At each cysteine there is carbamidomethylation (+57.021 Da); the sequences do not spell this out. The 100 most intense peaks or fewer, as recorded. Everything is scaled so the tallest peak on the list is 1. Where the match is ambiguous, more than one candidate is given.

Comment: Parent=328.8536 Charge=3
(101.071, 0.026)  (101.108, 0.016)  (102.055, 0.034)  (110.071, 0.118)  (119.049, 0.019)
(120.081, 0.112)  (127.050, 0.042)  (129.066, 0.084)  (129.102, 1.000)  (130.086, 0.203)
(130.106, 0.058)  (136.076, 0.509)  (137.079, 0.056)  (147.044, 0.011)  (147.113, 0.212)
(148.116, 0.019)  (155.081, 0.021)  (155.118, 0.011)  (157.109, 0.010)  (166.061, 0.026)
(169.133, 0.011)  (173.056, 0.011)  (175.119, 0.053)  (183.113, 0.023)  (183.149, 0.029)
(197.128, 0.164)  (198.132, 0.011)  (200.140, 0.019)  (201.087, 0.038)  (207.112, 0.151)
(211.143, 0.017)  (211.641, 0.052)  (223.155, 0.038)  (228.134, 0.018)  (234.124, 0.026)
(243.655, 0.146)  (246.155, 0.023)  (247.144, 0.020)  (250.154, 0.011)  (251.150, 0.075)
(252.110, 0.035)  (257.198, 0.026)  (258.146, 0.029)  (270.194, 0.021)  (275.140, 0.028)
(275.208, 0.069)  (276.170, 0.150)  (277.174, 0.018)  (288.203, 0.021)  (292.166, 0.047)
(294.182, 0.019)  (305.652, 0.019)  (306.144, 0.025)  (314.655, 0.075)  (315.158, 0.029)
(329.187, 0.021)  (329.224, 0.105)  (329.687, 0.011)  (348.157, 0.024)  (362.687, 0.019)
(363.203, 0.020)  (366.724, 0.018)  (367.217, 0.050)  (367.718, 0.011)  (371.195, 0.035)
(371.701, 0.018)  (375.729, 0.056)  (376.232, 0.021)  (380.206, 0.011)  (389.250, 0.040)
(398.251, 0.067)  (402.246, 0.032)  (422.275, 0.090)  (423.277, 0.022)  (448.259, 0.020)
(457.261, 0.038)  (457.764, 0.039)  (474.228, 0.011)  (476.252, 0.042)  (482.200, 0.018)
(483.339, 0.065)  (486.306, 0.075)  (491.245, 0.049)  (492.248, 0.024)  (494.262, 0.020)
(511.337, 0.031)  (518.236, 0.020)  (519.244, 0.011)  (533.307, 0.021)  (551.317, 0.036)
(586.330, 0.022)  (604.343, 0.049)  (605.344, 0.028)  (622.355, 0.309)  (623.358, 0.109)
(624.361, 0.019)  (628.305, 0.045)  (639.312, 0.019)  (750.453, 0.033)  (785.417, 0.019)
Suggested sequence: AYKAEFKK (almost certain)
Monoisotopic mass: 983.5440 Da
Mass error: -5.1 ppm
Source protein: Annexin A11 (ANXA11, P50995)
Organism: Homo sapiens
Observed mass: 983.539 Da
Residues the ladder does not order: none
Identified fragments:
101.108: Imm-K
102.055: Imm-E
120.081: Imm-F
129.102: y1-H2O
130.086: y1-NH3
130.106: y1-H2O isotope
136.076: Imm-Y
137.079: Imm-Y isotope
147.113: y1
148.116: y1 isotope
207.112: a2
211.641: y3^2
257.198: y2-H2O
275.208: y2
348.157: int(AEF)
363.203: b3
366.724: y6-H2O^2
367.217: y6-NH3^2
367.718: y6-NH3^2 isotope
375.729: y6^2
376.232: y6^2 isotope
422.275: y3
423.277: y3 isotope
448.259: y7-H2O^2
457.261: y7^2
457.764: y7^2 isotope
476.252: int(KAEF)
492.248: int(YKAE)
533.307: y4-H2O
551.317: y4
604.343: y5-H2O
605.344: y5-H2O isotope
622.355: y5
623.358: y5 isotope
624.361: y5 2nd isotope
750.453: y6

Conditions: Derived from Homo sapiens. Sample details: material: cell line; strain: PEO4. The digest was prepared with trypsin. Fragmentation type: HCD.